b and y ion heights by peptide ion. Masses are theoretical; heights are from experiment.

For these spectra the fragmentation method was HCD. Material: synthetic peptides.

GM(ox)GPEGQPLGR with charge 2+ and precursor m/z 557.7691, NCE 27
[175.1190, 30] <y1>
[205.0641, 230] <b2>
[232.1404, 190] <y2>
[262.0856, 100] <b3>
[345.2245, 30] <y3>
[427.2299, 270] <y8^2>
[442.2773, 999] <y4>
[455.7407, 619] <y9^2>
[488.1810, 50] <b5>
[529.2584, 70] <y10^2>
[545.2025, 20] <b6>
[570.3358, 120] <y5>
[627.3573, 400] <y6>
[673.2610, 110] <b7>
[756.3999, 100] <y7>
[853.4526, 230] <y8>
[883.3978, 50] <b9>
[910.4741, 789] <y9>

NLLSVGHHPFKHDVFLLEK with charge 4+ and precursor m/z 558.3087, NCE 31
[147.1128, 160] <y1>
[228.1343, 340] <b2>
[276.1554, 110] <y2>
[341.2183, 150] <b3>
[389.2395, 90] <y3>
[458.2590, 50] <y11^3>
[500.7767, 310] <y8^2>
[503.9453, 30] <y12^3>
[549.6316, 40] <y13^3>
[564.8242, 30] <y9^2>
[568.6387, 160] <y14^3>
[601.6616, 180] <y15^3>
[630.6722, 999] <y16^3>
[649.3920, 110] <y5>
[668.3669, 939] <y17^3>
[686.8848, 370] <y11^2>
[706.0616, 20] <y18^3>
[748.4603, 80] <y6>
[755.4142, 200] <y12^2>
[823.9437, 60] <y13^2>
[852.4545, 290] <y14^2>
[863.4873, 160] <y7>
[864.9521, 80] <b15^2>
[901.9886, 150] <y15^2>
[945.5047, 180] <y16^2>
[1000.5462, 110] <y8>
[1372.7623, 60] <y11>

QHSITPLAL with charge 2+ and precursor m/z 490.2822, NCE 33
[132.1019, 999] <y1>
[203.1390, 919] <y2>
[266.1248, 250] <b2>
[284.1479, 60] <b5^2>
[316.2231, 20] <y3>
[332.6743, 330] <b6^2>
[353.1568, 140] <b3>
[389.2163, 30] <b7^2>
[413.2758, 120] <y4>
[424.7349, 20] <b8^2>
[466.2408, 140] <b4>
[514.3235, 20] <y5>
[567.2885, 989] <b5>
[664.3413, 80] <b6>
[777.4254, 430] <b7>
[848.4625, 130] <b8>

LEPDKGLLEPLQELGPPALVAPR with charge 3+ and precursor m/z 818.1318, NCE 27
[175.1190, 10] <y1>
[243.1339, 330] <b2>
[272.1717, 110] <y2>
[343.2088, 160] <y3>
[362.2292, 50] <y7^2>
[410.7556, 849] <y8^2>
[439.2664, 50] <y9^2>
[442.2773, 70] <y4>
[495.8084, 20] <y10^2>
[546.8004, 100] <b10^2>
[555.3613, 50] <y5>
[583.3086, 10] <b5>
[603.3425, 20] <b11^2>
[624.3589, 140] <y12^2>
[626.3984, 30] <y6>
[640.3301, 20] <b6>
[667.3718, 140] <b12^2>
[723.4512, 170] <y7>
[729.4274, 100] <y14^2>
[731.8930, 200] <b13^2>
[753.4141, 320] <b7>
[788.4351, 30] <b14^2>
[816.9458, 50] <b15^2>
[820.5040, 839] <y8>
[865.4722, 10] <b16^2>
[866.4982, 90] <b8>
[877.5254, 999] <y9>
[990.6095, 200] <y10>
[995.5408, 230] <b9>
[1092.5935, 40] <b10>
[1105.6309, 50] <y21^2>
[1119.6521, 130] <y11>
[1205.6776, 80] <b11>
[1247.7107, 40] <y12>
[1333.7362, 40] <b12>
[1457.8475, 10] <y14>
[1462.7788, 30] <b13>
[1575.8628, 20] <b14>
[1632.8843, 50] <b15>